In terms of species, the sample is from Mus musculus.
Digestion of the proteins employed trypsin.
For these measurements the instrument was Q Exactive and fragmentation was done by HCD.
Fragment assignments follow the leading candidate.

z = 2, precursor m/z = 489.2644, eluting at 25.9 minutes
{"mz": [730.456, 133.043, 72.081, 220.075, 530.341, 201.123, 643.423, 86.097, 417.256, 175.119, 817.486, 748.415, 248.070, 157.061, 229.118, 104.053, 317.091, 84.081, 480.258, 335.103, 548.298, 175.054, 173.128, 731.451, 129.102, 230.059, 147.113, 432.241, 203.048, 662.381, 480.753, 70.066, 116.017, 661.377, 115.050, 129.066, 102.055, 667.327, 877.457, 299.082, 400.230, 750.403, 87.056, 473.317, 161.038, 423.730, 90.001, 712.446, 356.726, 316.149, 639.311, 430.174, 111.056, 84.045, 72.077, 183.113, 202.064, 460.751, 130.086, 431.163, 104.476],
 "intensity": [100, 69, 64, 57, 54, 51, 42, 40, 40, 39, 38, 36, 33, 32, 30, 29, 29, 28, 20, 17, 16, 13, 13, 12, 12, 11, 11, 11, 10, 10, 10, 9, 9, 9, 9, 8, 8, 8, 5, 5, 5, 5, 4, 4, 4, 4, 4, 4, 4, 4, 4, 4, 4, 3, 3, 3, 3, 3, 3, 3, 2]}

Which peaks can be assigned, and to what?
y1 +R at 175.119; y2 +K(+114.04) at 417.256; y3 +L at 530.341; y4 +L at 643.423; y5 +S at 730.456; y6 +S at 817.486; b2 +C(+57.02)S at 248.070; b3 +S at 335.103; y2-NH3 at 400.230; y5-H2O at 712.446; y5-H2O++ at 356.726; b2-H2O at 230.059; b3-H2O at 317.091; b4-H2O at 430.174; a1 at 133.043; a2 at 220.075; prec-H2O++ at 480.258; prec-NH3++ at 480.753; internal SL-CO at 173.128; internal SL-H2O at 183.113; internal SL at 201.123; L/I immonium at 86.097

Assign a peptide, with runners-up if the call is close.
C(+57.02)SSLLK(+114.04)R
Reliability: secure, 99%

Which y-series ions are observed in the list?
y1, y2, y3, y4, y5 and y6.

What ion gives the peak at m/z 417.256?
m/z 417.256 corresponds to y2, i.e. the last 2 residues (KR), charge 1+.

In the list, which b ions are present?
b2 and b3.